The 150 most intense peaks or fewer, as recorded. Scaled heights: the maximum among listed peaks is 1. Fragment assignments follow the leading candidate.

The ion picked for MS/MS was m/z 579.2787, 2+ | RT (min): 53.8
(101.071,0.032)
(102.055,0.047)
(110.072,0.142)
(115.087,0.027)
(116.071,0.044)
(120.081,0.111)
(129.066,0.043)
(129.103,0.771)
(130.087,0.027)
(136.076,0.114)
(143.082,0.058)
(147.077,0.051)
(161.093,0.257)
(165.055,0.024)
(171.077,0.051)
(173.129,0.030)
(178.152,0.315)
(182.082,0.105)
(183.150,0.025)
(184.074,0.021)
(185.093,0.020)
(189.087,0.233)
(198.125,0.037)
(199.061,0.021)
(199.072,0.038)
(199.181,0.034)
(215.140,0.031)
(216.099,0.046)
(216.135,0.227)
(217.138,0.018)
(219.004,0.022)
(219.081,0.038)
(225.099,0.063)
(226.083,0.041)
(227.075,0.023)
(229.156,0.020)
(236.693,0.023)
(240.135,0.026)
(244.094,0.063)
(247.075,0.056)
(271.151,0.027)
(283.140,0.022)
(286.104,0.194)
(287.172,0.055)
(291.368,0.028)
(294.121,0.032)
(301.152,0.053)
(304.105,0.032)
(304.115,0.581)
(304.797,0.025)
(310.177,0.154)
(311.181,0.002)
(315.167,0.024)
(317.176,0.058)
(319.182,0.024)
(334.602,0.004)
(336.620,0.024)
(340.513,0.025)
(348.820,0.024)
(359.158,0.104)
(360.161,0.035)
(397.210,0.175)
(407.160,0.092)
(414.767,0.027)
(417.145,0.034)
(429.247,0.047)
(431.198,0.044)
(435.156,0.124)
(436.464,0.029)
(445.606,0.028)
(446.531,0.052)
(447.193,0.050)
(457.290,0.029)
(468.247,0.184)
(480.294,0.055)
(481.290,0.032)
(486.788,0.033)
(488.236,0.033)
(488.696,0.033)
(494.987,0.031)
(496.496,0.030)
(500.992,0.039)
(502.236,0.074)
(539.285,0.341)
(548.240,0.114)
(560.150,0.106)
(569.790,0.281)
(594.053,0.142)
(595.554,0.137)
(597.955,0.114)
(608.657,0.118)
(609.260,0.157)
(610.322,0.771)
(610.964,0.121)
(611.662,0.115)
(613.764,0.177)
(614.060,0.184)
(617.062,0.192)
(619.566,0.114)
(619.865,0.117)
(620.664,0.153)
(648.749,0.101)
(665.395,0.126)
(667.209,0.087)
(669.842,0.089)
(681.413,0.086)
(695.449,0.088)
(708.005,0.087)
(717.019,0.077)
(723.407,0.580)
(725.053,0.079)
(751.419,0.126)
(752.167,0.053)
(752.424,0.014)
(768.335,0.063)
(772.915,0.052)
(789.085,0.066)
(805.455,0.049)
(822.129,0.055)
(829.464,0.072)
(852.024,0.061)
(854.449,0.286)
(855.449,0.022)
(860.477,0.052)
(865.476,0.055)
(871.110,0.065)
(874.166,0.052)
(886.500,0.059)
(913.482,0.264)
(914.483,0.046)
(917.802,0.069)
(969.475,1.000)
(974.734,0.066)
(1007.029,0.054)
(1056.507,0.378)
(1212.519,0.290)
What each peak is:
* 182.082 = y1+ +Y
* 310.177 = y2+ +K
* 397.210 = y3+ +S
* 468.247 = y4+ +A
* 539.285 = y5+ +A
* 610.322 = y6+ +A
* 723.407 = y7+ +L
* 854.449 = y8+ +M
* 969.475 = y9+ +D
* 1056.507 = y10+ +S
* 189.087 = b2+ +TS
* 304.115 = b3+ +D
* 435.156 = b4+ +M
* 548.240 = b5+ +L
* 171.077 = b2-H2O+
* 286.104 = b3-H2O+
* 417.145 = b4-H2O+
* 161.093 = a2+
* 407.160 = a4+
* 115.087 = AA-CO internal
* 143.082 = AA internal
* 198.125 = SK-H2O internal
* 216.135 = SK internal
* 219.081 = DM-CO internal
* 247.075 = DM internal
* 287.172 = ASK internal
* 301.152 = AAAS internal
* 360.161 = DML internal
* 431.198 = DMLA internal
* 447.193 = SDML internal
* 136.076 = immonium Y
* 217.138 = SK internal M+1
* 311.181 = y2+ M+1
* 855.449 = y8+ M+1
Candidate: TSDMLAAASKY
Confidence: 0.99
Precursor error: -0.5 ppm | Bond coverage: 10 of 10 | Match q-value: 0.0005 | Protein: Endoplasmic reticulum metallopeptidase 1 (ERMP1, Q7Z2K6) | Measured neutral mass: 1156.543 Da

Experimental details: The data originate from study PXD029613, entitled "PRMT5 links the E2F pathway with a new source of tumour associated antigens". Sample organism: Homo sapiens. Conditions of this sample: strain: HCT116; material: colon cancer cells. The peptides went into the measurement without being digested by a protease. MS instrument: Orbitrap Fusion Lumos.